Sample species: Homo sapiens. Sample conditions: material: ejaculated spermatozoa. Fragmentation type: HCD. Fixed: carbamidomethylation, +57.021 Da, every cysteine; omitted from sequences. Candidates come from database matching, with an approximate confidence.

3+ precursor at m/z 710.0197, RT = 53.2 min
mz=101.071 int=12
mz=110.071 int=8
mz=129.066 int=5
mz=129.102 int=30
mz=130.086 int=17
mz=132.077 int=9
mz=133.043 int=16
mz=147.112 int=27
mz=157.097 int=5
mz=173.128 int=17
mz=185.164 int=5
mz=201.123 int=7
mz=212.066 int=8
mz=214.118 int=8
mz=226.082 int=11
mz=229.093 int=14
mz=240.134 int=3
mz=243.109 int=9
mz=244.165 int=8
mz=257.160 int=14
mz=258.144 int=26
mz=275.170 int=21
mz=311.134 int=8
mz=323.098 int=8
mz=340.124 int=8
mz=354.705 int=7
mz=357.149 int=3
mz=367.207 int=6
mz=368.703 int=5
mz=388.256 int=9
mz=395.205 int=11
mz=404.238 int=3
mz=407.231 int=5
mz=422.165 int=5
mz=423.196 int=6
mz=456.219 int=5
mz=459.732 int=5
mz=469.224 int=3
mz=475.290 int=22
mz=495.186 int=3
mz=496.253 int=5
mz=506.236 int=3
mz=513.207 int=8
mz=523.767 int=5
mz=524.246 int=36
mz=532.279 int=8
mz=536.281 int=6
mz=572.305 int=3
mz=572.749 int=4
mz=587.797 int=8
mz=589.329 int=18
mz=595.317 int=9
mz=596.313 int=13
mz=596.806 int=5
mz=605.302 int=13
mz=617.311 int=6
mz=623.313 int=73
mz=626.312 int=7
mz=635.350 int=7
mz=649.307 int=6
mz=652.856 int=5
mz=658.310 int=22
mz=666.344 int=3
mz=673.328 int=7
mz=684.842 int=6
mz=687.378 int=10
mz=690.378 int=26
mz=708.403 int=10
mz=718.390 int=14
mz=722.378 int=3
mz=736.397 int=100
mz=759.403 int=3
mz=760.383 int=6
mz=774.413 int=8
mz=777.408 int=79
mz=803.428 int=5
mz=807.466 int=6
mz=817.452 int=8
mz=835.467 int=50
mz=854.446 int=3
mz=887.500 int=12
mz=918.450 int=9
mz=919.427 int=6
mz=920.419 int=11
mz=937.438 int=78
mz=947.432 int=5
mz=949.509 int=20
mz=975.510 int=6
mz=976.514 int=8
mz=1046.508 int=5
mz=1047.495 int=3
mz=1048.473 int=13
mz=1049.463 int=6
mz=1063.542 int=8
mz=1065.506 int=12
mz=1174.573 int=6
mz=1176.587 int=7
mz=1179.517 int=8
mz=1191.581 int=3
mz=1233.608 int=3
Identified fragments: 147.112 = y1, 275.170 = y2, 388.256 = y3, 475.290 = y4, 589.329 = y5, 690.378 = y6, 777.408 = y7, 937.438 = y8, 469.224 = y8^2, 1065.506 = y9, 201.123 = b2, 258.144 = b3, 395.205 = b4, 524.246 = b5, 623.313 = b6, 736.397 = b7, 368.703 = b7^2, 835.467 = b8, 949.509 = b9, 1063.542 = b10, 532.279 = b10^2, 596.313 = b11^2, 129.102 = y1-H2O, 130.086 = y1-NH3, 257.160 = y2-H2O, 572.305 = y5-NH3, 759.403 = y7-H2O, 760.383 = y7-NH3, 919.427 = y8-H2O, 920.419 = y8-NH3, 1047.495 = y9-H2O, 1048.473 = y9-NH3, 240.134 = b3-H2O, 506.236 = b5-H2O, 605.302 = b6-H2O, 718.390 = b7-H2O, 817.452 = b8-H2O, 523.767 = b10-NH3^2, 1174.573 = b11-NH3, 587.797 = b11-NH3^2, 173.128 = a2, 367.207 = a4, 496.253 = a5, 595.317 = a6, 708.403 = a7, 807.466 = a8, 214.118 = internal VN, 229.093 = internal NN, 243.109 = internal NQ, 357.149 = internal NNQ, 423.196 = internal GHEV, 456.219 = internal VNNQ, 101.071 = Imm-Q, 110.071 = Imm-H, 133.043 = Imm-C(cam)
Sequence: SLGHEVIVNNQCSTNSLQK
Confidence: very strong, 99%
PTMs: only the fixed ones; Formula: C87H146N28O32S; Explained intensity: 76%; Bonds covered: 17 of 18; Protein: A-kinase anchor protein 4 (AKAP4, Q5JQC9); Residues: 754-772; Protein's organism: Homo sapiens